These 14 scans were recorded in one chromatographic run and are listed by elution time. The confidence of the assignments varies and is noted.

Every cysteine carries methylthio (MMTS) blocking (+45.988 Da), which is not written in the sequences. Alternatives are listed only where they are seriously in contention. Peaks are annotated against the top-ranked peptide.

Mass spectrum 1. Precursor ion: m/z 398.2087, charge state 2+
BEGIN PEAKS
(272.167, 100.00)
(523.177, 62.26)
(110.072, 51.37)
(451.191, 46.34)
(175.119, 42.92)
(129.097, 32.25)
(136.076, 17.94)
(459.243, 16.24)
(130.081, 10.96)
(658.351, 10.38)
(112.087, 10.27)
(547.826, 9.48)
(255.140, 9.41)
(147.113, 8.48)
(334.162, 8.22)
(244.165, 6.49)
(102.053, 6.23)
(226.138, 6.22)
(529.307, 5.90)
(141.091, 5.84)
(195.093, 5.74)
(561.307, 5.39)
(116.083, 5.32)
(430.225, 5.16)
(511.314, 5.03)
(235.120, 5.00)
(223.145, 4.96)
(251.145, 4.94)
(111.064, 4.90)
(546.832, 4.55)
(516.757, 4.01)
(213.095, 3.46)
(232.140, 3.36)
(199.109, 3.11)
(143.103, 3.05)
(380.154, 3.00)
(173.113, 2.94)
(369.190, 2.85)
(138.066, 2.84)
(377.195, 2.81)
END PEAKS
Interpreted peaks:
m/z 110.07: imm. H
m/z 112.09: imm. R-NH3
m/z 175.12: y1
m/z 251.15: b2
m/z 658.35: y6
Peptide: HLSPADR
ID confidence: 0.30
Lower-ranked matches: anything else (0.70)

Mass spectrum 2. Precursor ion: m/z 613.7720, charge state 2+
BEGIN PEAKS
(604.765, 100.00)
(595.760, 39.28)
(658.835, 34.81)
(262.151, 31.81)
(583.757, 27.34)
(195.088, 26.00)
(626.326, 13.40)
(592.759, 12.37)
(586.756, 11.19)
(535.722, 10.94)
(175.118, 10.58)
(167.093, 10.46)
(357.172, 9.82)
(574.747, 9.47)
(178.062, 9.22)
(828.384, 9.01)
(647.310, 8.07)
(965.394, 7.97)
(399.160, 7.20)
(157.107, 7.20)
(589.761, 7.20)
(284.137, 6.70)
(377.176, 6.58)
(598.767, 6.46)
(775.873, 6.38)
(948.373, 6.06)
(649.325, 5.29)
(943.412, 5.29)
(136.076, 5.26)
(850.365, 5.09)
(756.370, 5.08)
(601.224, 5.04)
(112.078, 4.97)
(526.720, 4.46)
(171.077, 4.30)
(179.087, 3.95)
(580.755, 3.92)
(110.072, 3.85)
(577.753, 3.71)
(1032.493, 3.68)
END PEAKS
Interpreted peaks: no assignments
Peptide: no confident match

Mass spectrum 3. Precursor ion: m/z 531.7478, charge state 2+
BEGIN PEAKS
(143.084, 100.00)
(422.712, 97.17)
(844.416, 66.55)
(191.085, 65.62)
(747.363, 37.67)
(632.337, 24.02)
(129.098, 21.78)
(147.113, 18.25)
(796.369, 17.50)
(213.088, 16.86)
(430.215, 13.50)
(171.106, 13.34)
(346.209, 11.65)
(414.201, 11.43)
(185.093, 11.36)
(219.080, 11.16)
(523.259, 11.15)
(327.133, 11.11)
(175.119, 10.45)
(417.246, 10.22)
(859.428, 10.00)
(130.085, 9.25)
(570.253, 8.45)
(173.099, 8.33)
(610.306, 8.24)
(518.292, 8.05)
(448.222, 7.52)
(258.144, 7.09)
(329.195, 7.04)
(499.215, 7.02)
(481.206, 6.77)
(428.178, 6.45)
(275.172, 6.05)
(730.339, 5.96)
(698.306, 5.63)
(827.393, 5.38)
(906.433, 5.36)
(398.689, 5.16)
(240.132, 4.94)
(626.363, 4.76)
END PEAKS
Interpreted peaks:
m/z 175.12: y1
m/z 417.25: y3
m/z 428.18: b4
m/z 481.21: b5-H2O
m/z 499.22: b5
Peptide: TNDPAM[+15.9949]ELR
ID confidence: 0.50
Lower-ranked matches: anything else (0.50)

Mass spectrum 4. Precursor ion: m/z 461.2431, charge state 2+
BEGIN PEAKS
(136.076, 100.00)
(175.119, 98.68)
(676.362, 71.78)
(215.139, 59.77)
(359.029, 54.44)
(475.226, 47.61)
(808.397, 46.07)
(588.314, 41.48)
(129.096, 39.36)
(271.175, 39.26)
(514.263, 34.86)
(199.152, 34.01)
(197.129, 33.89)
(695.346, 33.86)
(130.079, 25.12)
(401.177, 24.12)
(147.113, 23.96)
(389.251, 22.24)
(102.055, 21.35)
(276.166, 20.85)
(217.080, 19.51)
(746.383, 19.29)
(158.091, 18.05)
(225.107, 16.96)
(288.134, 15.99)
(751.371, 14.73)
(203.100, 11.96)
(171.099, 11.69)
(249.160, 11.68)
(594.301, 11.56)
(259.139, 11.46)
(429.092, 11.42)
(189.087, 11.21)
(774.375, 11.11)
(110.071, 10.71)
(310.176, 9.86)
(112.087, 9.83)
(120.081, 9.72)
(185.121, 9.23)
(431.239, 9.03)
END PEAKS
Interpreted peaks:
m/z 112.09: imm. R-NH3
m/z 136.08: imm. Y
m/z 158.09: y1-NH3
m/z 175.12: y1
m/z 475.23: y4
m/z 588.31: y5
m/z 751.37: y6
m/z 808.40: y7
Peptide: LGYLANDR
ID confidence: 0.95
Mass error: +0.1 ppm
Intensity explained: 33%
Residues whose order the peaks leave open: A5-D7

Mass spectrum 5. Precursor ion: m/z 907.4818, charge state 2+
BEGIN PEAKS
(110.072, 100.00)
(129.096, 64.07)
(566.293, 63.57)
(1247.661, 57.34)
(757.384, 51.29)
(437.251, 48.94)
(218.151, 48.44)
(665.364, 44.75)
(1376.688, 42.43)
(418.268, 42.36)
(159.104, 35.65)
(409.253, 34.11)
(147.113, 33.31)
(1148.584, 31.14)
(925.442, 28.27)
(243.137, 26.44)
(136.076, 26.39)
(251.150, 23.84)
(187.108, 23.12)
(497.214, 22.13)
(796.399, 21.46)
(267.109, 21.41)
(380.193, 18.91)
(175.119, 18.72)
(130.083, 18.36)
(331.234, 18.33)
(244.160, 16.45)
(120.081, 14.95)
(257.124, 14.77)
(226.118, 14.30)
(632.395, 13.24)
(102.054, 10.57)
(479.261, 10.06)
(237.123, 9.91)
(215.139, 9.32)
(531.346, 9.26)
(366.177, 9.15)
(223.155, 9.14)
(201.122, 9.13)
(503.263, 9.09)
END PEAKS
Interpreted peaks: no assignments
Peptide: unidentified

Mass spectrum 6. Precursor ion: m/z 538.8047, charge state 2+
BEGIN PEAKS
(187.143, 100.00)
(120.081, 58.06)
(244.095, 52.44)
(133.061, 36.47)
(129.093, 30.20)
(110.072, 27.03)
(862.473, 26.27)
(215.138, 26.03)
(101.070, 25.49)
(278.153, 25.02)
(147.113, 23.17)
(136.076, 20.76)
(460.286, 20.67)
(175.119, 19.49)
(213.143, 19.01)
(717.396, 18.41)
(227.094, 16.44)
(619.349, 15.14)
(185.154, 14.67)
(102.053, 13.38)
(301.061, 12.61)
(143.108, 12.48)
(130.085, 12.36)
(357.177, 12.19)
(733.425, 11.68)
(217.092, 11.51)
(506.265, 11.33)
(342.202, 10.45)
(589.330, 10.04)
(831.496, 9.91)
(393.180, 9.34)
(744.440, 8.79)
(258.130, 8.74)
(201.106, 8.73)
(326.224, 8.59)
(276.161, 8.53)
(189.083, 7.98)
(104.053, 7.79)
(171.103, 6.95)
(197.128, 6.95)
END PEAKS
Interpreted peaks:
m/z 104.05: imm. M
m/z 130.09: y1-NH3
m/z 147.11: y1
m/z 187.14: a2
m/z 197.13: b2-H2O
m/z 215.14: b2
m/z 733.43: y7
m/z 862.47: y8
Peptide: TLETMLAAVK
ID confidence: 0.60
Lower-ranked matches: anything else (0.40)

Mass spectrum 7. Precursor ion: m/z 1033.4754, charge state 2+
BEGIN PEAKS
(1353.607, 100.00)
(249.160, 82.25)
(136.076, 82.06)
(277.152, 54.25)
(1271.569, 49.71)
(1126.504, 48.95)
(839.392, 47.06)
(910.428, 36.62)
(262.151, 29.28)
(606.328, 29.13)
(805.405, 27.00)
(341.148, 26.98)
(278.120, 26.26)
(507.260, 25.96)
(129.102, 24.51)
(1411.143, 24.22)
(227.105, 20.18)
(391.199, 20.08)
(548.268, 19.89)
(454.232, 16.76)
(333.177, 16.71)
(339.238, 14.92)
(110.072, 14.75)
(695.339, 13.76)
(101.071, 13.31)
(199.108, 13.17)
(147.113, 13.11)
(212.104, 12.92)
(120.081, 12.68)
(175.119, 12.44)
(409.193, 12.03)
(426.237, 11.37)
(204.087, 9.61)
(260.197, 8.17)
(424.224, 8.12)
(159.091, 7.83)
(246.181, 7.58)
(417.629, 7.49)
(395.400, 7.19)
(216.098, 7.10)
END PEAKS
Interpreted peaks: no assignments
Peptide: none found

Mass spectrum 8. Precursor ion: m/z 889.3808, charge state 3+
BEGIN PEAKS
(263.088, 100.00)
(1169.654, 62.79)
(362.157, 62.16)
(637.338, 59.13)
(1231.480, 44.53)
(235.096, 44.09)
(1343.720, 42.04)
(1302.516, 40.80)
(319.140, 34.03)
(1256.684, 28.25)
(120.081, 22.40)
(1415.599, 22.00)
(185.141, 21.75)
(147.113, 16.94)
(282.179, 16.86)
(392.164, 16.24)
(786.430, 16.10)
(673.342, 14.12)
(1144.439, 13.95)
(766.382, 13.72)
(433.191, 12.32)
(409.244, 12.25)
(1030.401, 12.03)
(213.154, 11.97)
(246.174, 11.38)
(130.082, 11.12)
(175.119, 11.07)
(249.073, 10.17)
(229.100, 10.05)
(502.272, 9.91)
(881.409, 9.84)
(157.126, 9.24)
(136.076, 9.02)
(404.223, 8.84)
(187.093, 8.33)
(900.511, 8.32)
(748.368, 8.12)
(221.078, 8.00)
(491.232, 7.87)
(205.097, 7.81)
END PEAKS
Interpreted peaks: no assignments
Peptide: unknown

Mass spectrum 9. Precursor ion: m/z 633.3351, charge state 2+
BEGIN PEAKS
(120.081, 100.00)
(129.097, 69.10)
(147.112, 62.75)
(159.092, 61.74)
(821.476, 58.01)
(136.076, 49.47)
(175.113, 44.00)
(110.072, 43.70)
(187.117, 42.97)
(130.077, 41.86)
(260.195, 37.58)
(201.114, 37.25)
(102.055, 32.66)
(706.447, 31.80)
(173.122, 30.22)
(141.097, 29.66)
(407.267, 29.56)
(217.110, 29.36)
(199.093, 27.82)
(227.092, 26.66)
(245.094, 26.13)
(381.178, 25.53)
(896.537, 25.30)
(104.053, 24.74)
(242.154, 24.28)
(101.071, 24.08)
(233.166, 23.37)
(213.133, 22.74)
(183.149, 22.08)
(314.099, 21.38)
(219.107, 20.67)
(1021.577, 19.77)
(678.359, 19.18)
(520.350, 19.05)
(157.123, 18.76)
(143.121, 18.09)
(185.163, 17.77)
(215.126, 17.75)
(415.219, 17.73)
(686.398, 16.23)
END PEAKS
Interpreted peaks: no assignments
Peptide: unidentified

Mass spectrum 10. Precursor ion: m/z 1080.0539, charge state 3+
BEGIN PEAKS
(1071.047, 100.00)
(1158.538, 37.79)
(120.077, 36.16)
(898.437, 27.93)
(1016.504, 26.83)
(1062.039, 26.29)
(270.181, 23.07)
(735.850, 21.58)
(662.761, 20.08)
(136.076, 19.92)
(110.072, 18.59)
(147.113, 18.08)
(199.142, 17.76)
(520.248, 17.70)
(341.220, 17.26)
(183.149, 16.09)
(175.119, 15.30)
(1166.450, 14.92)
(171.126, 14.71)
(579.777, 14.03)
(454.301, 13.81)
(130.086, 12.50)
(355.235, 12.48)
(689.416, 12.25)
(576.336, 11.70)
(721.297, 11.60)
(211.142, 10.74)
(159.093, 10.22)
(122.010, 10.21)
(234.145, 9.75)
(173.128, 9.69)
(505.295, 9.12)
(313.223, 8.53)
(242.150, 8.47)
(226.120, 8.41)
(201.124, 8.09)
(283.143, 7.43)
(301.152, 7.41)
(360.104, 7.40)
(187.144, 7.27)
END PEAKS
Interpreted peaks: no assignments
Peptide: unknown

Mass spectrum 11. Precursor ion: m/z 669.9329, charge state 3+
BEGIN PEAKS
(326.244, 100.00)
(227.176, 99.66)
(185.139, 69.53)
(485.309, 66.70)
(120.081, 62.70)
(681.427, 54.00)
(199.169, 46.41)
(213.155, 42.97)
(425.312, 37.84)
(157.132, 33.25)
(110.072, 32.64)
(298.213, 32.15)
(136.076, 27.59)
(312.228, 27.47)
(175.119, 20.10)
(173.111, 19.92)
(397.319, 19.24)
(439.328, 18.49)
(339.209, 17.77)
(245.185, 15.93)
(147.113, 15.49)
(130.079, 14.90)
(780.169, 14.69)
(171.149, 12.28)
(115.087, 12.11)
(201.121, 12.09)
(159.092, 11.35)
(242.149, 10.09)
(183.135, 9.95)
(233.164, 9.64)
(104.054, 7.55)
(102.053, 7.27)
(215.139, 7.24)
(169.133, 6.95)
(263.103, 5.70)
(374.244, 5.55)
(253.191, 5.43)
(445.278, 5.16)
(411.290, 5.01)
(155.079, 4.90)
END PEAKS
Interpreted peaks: no assignments
Peptide: no reliable match

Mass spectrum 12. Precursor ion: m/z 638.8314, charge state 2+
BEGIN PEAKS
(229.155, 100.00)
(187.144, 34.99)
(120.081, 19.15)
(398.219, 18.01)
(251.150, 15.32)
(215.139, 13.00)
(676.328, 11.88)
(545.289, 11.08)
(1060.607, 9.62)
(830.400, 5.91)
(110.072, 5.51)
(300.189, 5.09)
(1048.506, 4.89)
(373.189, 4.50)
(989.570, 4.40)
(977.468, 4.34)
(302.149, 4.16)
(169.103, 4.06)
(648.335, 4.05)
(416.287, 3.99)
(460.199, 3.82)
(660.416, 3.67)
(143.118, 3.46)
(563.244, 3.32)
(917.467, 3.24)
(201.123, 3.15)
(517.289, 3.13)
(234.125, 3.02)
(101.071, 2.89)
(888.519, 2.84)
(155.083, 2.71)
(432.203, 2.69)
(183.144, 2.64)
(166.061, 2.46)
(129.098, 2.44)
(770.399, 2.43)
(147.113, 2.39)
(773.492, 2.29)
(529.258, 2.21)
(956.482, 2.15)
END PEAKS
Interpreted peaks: no assignments
Peptide: none found

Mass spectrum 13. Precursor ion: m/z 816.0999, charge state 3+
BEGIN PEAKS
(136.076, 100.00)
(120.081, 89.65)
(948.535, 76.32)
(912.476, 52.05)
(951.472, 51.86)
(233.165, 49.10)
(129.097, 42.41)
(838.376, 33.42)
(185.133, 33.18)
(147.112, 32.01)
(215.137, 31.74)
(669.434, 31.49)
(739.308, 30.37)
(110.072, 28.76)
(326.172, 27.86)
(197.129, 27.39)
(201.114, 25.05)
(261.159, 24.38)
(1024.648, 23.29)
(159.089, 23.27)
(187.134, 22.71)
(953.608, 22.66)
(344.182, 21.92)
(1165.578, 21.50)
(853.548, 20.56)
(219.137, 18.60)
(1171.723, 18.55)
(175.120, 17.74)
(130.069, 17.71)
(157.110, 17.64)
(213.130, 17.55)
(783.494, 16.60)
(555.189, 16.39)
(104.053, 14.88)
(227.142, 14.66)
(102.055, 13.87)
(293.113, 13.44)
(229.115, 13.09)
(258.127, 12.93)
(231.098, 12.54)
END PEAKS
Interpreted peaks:
m/z 102.06: imm. E
m/z 110.07: imm. H
m/z 120.08: imm. F
m/z 147.11: y1
m/z 233.17: a2
m/z 261.16: b2
m/z 912.48: y8
Peptide: FLEEFITNITNVLPETVHTTK
ID confidence: 0.45
Lower-ranked matches: anything else (0.55)

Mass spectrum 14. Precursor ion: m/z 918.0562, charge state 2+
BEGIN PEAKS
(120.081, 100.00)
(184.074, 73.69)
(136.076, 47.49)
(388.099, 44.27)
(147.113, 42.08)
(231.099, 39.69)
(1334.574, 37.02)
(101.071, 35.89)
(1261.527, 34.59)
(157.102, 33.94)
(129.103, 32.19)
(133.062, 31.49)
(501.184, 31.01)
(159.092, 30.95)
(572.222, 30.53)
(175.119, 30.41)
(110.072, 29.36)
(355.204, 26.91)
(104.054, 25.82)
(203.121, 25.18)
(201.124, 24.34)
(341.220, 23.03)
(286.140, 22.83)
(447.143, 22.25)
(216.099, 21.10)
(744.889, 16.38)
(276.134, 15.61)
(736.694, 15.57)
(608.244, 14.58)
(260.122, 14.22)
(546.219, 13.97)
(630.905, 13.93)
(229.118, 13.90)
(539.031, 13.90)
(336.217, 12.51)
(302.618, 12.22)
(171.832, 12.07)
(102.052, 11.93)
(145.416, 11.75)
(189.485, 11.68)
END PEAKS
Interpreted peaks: no assignments
Peptide: no confident match

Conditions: organism=Gallus gallus. Experimental condition: strain: specific-pathogen-free White Leghorn; material: spleen; time: 4 days post-infection. Digestion of the proteins employed trypsin. The spectra were recorded on Q Exactive.